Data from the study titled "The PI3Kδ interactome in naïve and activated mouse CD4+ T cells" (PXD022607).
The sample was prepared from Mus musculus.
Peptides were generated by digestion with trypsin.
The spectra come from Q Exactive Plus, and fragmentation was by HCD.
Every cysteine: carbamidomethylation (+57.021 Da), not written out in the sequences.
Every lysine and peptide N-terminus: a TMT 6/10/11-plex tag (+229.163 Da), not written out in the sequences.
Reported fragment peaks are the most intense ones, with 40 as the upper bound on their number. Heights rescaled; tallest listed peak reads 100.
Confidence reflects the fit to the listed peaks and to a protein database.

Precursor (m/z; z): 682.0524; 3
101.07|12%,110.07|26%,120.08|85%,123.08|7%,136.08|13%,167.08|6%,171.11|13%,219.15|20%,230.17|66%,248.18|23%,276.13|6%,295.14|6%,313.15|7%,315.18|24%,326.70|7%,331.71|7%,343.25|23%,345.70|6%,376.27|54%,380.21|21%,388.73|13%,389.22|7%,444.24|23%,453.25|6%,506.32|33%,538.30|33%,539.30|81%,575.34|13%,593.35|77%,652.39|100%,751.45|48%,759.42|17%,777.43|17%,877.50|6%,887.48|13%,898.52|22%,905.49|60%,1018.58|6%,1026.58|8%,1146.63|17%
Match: LYSPSQIGAFVLM(diox)K 0.90
Chemical formula: C89[13C]8H156N18[15N]2O25S
Theoretical neutral mass: 2043.1480 Da
Mass error: -6.2 ppm
Matched intensity: 79%
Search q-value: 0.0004
Measured neutral mass: 2043.135 Da
Order not fixed by the main ion series: P4-S5, G8-A9
Fragment matches:
m/z 101.07: immonium Q
m/z 120.08: immonium F
m/z 136.08: immonium Y
m/z 171.11: int. IG
m/z 230.17: tag ion
m/z 276.13: int. GAF
m/z 295.14: int. PSQ-H2O
m/z 313.15: int. PSQ
m/z 326.70: y3++
m/z 343.25: b1
m/z 376.27: y1
m/z 389.22: int. IGAF
m/z 506.32: b2
m/z 539.30: y2
m/z 575.34: b3-H2O
m/z 593.35: b3
m/z 652.39: y3
m/z 751.45: y4
m/z 759.42: b5-H2O
m/z 777.43: b5
m/z 877.50: a6
m/z 887.48: b6-H2O
m/z 898.52: y5
m/z 905.49: b6
m/z 1018.58: b7
m/z 1026.58: y7
m/z 1146.63: b9